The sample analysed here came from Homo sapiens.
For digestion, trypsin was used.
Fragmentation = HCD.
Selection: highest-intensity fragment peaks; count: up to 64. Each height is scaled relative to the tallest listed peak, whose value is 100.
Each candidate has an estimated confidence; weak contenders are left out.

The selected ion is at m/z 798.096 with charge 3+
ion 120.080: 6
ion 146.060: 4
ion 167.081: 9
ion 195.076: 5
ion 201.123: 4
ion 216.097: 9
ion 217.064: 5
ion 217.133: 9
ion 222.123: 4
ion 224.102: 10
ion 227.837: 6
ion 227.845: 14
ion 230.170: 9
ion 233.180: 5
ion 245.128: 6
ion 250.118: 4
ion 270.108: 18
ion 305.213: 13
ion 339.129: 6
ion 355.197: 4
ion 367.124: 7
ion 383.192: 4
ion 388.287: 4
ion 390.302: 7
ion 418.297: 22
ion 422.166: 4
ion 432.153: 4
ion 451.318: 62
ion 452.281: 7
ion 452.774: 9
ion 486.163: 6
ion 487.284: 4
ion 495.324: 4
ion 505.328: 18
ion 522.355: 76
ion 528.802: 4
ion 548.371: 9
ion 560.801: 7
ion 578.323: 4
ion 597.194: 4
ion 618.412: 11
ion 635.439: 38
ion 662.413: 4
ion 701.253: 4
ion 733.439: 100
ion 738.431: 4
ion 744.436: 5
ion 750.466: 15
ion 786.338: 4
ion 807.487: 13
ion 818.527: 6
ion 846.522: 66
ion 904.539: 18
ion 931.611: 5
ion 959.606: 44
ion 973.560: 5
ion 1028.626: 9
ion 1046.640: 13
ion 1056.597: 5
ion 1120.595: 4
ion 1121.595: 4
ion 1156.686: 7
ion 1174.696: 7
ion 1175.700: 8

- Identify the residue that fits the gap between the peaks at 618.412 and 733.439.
  The match is aspartate (D): gap 115.027, residue mass 115.027.

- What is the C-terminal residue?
  Residue: lysine (K).

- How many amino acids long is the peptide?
  16 amino acid residues.

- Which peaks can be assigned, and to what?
  201.123 [internal SL], 216.097 [internal SQ], 270.108 [internal PGD], 305.213 [intact tag], 383.192 [internal PGDL], 390.302 [a(1)], 418.297 [b(1)], 451.318 [y(1)], 452.774 [y(6) 2+], 487.284 [y(7)-H3PO4 2+], 505.328 [b(2)], 522.355 [y(2)], 560.801 [y(8)-H3PO4 2+], 618.412 [b(3)], 635.439 [y(3)], 733.439 [b(4)], 750.466 [y(4)], 807.487 [y(5)], 818.527 [a(5)], 846.522 [b(5)], 904.539 [y(6)], 931.611 [a(6)], 959.606 [b(6)], 973.560 [y(7)-H3PO4], 1028.626 [b(7)-H2O], 1046.640 [b(7)], 1120.595 [y(8)-H3PO4], 1121.595 [y(8)-H3PO4 isotope], 1156.686 [b(8)-H2O], 1174.696 [b(8)], 1175.700 [b(8) isotope]

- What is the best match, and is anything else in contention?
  {"(tmtpro)-LSLDLLSQM(ox)S(ph)PGDLAK(tmtpro)": 0.99}

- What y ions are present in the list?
  y1, y2, y3, y4, y5 and y6.

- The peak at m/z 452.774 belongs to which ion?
  Ion: y(6) 2+. m/z: 452.774. Corresponds to the last 6 residues (PGDLAK), charge 2+.

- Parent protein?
  E3 ubiquitin-protein ligase LRSAM1 (LRSAM1, Q6UWE0), residues 595 to 610.